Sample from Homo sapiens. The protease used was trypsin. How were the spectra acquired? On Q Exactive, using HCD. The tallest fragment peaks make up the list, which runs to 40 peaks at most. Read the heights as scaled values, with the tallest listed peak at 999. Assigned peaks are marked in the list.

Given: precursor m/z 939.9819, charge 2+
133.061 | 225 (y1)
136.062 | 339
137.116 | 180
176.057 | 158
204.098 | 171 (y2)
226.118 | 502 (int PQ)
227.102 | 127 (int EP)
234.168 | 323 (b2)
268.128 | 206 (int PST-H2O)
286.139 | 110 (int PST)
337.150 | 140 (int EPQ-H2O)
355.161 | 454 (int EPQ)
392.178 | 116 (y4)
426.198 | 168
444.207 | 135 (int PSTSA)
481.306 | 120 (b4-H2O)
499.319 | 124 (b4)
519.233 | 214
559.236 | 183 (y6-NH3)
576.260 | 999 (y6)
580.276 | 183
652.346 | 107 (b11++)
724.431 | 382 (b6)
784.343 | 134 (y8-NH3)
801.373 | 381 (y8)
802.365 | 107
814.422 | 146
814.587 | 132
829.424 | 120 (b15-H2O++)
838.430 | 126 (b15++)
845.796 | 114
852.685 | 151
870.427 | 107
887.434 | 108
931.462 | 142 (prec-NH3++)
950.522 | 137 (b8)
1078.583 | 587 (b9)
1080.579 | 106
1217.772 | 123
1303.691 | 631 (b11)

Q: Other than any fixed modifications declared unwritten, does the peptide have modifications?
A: Yes, as follows: a heavy SILAC label on K1 and a heavy SILAC label on K3.

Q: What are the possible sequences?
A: K[Label:13C(6)15N(2)]PK[Label:13C(6)15N(2)]EPQPEQPQPSTSAN [very strong, 99%]

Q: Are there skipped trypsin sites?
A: No.